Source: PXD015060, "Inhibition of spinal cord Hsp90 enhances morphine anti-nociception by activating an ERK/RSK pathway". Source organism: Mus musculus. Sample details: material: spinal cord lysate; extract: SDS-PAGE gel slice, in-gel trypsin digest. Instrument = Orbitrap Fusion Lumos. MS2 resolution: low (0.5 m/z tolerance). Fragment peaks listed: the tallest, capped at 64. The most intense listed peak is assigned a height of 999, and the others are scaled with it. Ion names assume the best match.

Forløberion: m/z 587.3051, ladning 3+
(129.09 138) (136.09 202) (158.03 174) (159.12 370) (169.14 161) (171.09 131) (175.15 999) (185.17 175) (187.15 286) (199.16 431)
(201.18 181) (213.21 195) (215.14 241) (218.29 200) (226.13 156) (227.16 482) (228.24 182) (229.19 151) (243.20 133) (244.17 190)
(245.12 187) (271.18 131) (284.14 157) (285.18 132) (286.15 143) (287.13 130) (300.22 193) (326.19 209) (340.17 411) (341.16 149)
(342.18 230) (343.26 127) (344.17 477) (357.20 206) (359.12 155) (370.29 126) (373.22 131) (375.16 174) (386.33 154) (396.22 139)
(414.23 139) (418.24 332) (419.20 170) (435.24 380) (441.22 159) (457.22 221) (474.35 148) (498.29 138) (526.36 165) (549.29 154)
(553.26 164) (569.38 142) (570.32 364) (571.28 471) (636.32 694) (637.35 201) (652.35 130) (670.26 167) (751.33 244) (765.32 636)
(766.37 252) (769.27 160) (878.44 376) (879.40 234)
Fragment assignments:
mz,ion
373.22,y3+
441.22,y8++
498.29,y9++
765.32,b6+
171.09,y1-H2O+
201.18,a2+
ID: IDNIQT[Phospho]NAPLLNIAK[Acetyl]
Certainty: 98%
PTMs: phosphorylation on T6 and acetylation on K15; Mass error: +1.0 ppm